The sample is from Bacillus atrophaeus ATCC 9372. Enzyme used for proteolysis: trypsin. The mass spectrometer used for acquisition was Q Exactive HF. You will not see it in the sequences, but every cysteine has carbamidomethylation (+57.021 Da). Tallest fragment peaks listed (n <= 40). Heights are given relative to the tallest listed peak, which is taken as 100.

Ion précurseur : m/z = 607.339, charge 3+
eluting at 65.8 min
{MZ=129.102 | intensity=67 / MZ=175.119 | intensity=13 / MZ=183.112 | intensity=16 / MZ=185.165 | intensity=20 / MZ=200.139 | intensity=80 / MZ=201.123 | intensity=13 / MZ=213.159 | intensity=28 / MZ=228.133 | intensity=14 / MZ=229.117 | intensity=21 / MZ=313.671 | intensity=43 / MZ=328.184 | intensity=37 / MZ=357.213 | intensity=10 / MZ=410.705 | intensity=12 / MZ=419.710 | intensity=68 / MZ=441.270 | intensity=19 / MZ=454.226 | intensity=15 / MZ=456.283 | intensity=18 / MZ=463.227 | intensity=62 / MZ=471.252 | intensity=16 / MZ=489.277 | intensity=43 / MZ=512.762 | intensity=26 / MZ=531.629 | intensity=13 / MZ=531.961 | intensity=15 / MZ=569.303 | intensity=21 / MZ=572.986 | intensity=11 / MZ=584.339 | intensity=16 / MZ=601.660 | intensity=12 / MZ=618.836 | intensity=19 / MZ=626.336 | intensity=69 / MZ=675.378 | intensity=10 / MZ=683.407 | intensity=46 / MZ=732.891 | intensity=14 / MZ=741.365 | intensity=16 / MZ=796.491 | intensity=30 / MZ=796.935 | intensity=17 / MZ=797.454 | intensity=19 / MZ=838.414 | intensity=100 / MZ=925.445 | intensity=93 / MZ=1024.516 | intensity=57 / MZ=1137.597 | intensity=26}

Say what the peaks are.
{"y1 +R": 175.119, "y5": 489.277, "y6 +H": 626.336, "y6 2+": 313.671, "y7 +D": 741.365, "y8 +P": 838.414, "y8 2+": 419.710, "y9 +S": 925.445, "y9 2+": 463.227, "y10 +V": 1024.516, "y10 2+": 512.762, "y11 +I": 1137.597, "y11 2+": 569.303, "y12 2+ +V": 618.836, "y13 2+ +I": 675.378, "y14 2+ +D": 732.891, "y15 2+ +K": 796.935, "y15 3+": 531.629, "b2 +NL": 228.133, "b4 +KD": 471.252, "b5 +I": 584.339, "b6 +V": 683.407, "b7 +I": 796.491, "y8-H2O 2+": 410.705, "b4-NH3": 454.226, "a2": 200.139, "prec-NH3 3+": 601.660, "int. VT-H2O": 183.112, "int. IV-CO": 185.165, "int. VT": 201.123, "int. IV": 213.159, "int. DI": 229.117, "int. DIV": 328.184, "int. LKD": 357.213, "int. DIVI": 441.270, "int. KDIV": 456.283, "y15 3+ 13C": 531.961}

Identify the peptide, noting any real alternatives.
NLKDIVIVSPDHGGVTR
Confidence: 99%